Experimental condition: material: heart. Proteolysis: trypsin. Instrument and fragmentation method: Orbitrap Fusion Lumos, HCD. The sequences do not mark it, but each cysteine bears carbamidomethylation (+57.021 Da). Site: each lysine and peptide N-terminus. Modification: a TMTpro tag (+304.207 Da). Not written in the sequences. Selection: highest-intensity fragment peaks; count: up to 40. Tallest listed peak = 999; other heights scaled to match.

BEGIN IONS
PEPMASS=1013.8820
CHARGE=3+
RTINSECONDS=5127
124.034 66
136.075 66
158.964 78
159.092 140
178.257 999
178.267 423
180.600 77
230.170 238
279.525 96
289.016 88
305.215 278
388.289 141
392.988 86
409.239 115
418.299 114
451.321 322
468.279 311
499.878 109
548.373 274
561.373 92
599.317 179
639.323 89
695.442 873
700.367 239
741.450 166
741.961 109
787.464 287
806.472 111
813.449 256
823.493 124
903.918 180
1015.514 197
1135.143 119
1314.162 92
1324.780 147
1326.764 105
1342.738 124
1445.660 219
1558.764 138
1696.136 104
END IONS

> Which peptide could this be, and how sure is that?
YMTISDEWDIPEKQPFK
Posterior probability: 0.99

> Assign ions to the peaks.
136.075 = Y immonium, 159.092 = W immonium, 305.215 = cleaved tag, 451.321 = y1, 468.279 = b1, 561.373 = int(KQ), 599.317 = b2, 695.442 = y3, 700.367 = b3, 741.450 = y7^2+, 787.464 = int(PEKQ), 806.472 = y4-NH3, 813.449 = b4, 823.493 = y4, 1015.514 = b6, 1445.660 = b9, 1558.764 = b10

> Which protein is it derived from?
Eukaryotic translation initiation factor 3 subunit B (Eif3b, Q8JZQ9), residues 261 to 277.